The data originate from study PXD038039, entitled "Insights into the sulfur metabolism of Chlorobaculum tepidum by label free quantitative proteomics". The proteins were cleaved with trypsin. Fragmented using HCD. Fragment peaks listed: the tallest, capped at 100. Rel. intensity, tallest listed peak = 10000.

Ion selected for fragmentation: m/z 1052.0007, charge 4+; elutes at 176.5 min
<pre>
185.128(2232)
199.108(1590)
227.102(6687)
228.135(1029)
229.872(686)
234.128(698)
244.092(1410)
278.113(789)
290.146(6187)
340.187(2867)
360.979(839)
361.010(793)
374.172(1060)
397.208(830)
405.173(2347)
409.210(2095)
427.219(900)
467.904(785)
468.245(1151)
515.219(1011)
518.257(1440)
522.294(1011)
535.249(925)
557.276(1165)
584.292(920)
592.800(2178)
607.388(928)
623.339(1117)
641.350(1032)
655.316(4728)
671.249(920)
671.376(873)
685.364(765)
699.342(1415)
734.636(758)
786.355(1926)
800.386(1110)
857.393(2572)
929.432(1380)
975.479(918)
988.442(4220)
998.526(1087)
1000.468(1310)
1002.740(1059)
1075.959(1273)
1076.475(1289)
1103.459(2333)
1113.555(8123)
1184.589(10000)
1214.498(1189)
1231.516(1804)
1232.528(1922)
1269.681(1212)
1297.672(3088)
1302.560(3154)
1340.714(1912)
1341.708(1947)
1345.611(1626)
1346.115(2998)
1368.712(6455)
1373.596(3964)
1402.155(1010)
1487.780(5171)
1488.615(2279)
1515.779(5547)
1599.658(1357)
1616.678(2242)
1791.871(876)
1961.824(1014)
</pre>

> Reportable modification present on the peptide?
The answer is no.

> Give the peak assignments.
290.146 [y2 +DR], 405.173 [y3 +D], 518.257 [y4 +I], 655.316 [y5 +H], 786.355 [y6 +M], 857.393 [y7 +A], 988.442 [y8 +M], 1103.459 [y9 +D], 1231.516 [y10 +Q], 1302.560 [y11 +A], 1373.596 [y12 +A], 1488.615 [y13 +D], 1616.678 [y14 +Q], 1075.959 [y19++], 1345.611 [y24++], 185.128 [b2 +AI], 998.526 [b10], 1113.555 [b11 +D], 557.276 [b11++], 1184.589 [b12 +A], 592.800 [b12++], 1297.672 [b13 +I], 1368.712 [b14 +A], 1515.779 [b15 +F], 1214.498 [y10-NH3], 1599.658 [y14-NH3], 397.208 [b4-H2O], 468.245 [b5-H2O], 427.219 [b8-NH3++], 1269.681 [a13], 1340.714 [a14], 1487.780 [a15], 199.108 [PE-CO internal], 227.102 [PE internal], 228.135 [VQ internal], 244.092 [QD internal], 278.113 [YN internal], 340.187 [PEL internal], 374.172 [FPE internal], 641.350 [PELSLT internal], 1232.528 [y10 isotope], 1341.708 [a14 isotope], 1346.115 [y24++ isotope]

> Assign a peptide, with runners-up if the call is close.
#1 AIETAIRDGADAIAFPELSLTGYNVQDAAQDMAMHIDDR: 99%